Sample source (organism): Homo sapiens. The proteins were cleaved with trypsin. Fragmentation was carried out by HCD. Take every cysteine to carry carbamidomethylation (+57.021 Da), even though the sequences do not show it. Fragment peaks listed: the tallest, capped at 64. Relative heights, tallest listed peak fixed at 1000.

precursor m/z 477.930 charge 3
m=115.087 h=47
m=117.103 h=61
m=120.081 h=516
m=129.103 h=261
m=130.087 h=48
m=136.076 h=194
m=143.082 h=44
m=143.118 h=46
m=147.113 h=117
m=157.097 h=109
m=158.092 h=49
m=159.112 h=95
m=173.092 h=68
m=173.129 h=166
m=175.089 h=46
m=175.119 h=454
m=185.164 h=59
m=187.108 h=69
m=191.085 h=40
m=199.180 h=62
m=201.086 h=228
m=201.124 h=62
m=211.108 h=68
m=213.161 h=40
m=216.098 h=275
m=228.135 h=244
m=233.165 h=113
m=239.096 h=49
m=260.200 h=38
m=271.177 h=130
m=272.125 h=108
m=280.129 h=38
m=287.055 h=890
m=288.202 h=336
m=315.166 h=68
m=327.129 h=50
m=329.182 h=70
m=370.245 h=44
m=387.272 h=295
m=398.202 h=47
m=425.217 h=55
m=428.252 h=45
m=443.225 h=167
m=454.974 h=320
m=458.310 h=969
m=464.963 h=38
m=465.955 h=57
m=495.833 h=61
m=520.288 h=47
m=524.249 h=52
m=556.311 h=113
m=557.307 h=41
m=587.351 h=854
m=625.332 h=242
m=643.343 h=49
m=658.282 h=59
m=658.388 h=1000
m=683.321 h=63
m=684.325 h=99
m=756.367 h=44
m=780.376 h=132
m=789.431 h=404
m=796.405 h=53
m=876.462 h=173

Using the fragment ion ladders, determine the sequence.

Precursor at m/z 477.930 and 3+, hence neutral mass 1430.768 Da.

y ladder from the C-terminus, baseline water + proton = 19.018:
y1 175.119: +156.101 = R
y2 288.202: +113.083 = L/I
y3 387.272: +99.070 = V
y4 458.310: +71.038 = A
y5 587.351: +129.041 = E
y6 658.388: +71.037 = A
y7 789.431: +131.043 = M
y8 876.462: +87.031 = S
From: last y ion; to: whole peptide (MH+); difference: 555.31 = a gap that this step does not resolve

b series read N-terminus first; origin at a proton (1.007):
b2 228.135: +227.128 = perhaps A + R, or L/I + N, or Q + V (order unknown)
b3 315.166: +87.031 = S
b4 443.225: +128.059 = Q
b5 556.311: +113.086 = L/I
b6 643.343: +87.032 = S

Sequence with mass gaps: <227.128>SQLSMAEAVLR. L stands for leucine or isoleucine, which have the same mass.

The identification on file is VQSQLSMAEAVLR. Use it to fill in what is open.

VQ accounts for the 227.128 gap (calc. 227.127).
The whole peptide comes to 1430.755 Da, against 1430.768 measured.

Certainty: 90%
Peak annotations: 158.092 y1-NH3 | 173.092 int(AE-CO) | 173.129 int(LS-CO) | 175.119 y1 | 185.164 int(VL-CO) | 201.086 int(AE) | 201.124 int(LS) | 211.108 b2-NH3 | 213.161 int(VL) | 216.098 int(QS) | 228.135 b2 | 271.177 y2-NH3 | 272.125 int(AEA) | 288.202 y2 | 315.166 b3 | 329.182 int(SQL) | 370.245 y3-NH3 | 387.272 y3 | 425.217 b4-H2O | 443.225 b4 | 458.310 y4 | 556.311 b5 | 587.351 y5 | 625.332 b6-H2O | 643.343 b6 | 658.388 y6 | 756.367 b7-H2O | 789.431 y7 | 876.462 y8